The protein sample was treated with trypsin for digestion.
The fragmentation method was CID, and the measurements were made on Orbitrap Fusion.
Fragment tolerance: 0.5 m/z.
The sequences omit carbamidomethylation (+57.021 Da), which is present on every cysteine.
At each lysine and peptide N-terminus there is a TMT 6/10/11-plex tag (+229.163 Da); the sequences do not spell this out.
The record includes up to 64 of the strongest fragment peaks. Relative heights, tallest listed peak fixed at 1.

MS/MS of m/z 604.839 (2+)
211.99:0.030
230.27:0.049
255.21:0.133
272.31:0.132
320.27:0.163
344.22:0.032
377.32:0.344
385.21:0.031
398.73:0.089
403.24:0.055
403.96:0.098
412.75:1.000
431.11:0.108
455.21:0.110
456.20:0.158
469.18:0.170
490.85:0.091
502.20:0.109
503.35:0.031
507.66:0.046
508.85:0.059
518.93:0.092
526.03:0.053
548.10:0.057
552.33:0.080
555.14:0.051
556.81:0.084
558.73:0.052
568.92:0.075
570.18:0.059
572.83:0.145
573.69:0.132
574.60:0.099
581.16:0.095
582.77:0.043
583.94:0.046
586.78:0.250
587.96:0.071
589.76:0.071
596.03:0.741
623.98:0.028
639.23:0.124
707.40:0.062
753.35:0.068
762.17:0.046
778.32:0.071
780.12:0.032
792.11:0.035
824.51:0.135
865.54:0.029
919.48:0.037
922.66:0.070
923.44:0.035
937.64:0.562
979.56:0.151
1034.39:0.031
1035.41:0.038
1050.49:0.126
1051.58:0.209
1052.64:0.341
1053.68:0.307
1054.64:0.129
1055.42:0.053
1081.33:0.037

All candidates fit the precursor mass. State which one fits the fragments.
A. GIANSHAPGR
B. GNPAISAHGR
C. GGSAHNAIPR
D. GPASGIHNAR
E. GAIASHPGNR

It is C, GGSAHNAIPR. Matched b and y ions per candidate: 3 for A, 4 for B, 20 for C, 5 for D and 2 for E.

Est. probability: 99%
Peaks accounted for:
m/z 255.21: y2-NH3
m/z 272.31: y2
m/z 320.27: b5++
m/z 344.22: b2
m/z 377.32: b6++
m/z 385.21: y3
m/z 403.24: a3
m/z 412.75: b7++
m/z 431.11: b3
m/z 456.20: y4
m/z 469.18: b8++
m/z 502.20: b4
m/z 503.35: b4 isotope
m/z 570.18: y5
m/z 596.03: precursor-H2O++
m/z 639.23: b5
m/z 707.40: y6
m/z 753.35: b6
m/z 778.32: y7
m/z 824.51: b7
m/z 865.54: y8
m/z 919.48: b8-H2O
m/z 937.64: b8
m/z 1034.39: b9